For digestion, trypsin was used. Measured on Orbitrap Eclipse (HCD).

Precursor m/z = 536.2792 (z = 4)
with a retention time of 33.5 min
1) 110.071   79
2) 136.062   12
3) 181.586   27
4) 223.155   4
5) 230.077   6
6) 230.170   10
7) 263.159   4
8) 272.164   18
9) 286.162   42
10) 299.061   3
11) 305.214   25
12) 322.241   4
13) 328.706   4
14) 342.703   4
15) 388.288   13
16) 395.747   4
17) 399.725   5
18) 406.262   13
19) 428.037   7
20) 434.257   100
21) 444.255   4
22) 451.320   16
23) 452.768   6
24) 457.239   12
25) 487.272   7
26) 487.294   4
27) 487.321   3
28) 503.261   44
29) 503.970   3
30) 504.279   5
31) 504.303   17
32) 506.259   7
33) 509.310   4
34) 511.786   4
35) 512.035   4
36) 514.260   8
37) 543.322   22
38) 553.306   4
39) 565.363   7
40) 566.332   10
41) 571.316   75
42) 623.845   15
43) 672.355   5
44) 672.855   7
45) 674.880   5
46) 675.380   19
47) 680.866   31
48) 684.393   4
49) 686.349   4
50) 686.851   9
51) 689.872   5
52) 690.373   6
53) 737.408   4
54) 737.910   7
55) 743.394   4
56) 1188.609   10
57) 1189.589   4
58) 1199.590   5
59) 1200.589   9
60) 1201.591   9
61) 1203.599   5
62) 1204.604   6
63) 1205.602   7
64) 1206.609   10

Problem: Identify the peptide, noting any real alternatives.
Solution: [+304.2071]-EHINDNINS[+79.9663]RNK[+304.2071] (prob. 99%)

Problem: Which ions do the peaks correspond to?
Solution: 110.071 [immonium H] | 230.077 [internal ND] | 286.162 [b2^2] | 305.214 [intact tag] | 342.703 [b3^2] | 395.747 [y4-H3PO4^2] | 399.725 [b4^2] | 406.262 [a1] | 434.257 [b1] | 451.320 [y1] | 452.768 [y5-H3PO4^2] | 457.239 [b5^2] | 509.310 [y6-H3PO4^2] | 511.786 [prec-H3PO4^4] | 512.035 [prec-H3PO4^4 isotope] | 514.260 [b6^2] | 543.322 [a2] | 553.306 [b2-H2O] | 565.363 [y2] | 566.332 [y7-H3PO4^2] | 571.316 [b2] | 623.845 [y8-H3PO4^2] | 680.866 [y9-H3PO4^2] | 737.408 [y10-H3PO4^2]

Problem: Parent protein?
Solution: Uncharacterized protein (PF3D7_1310400, Q8IEL1), residues 86 to 97.

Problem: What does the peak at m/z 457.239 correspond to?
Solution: Identity of m/z 457.239: b5^2 - the first 5 residues (EHIND), charge 2+.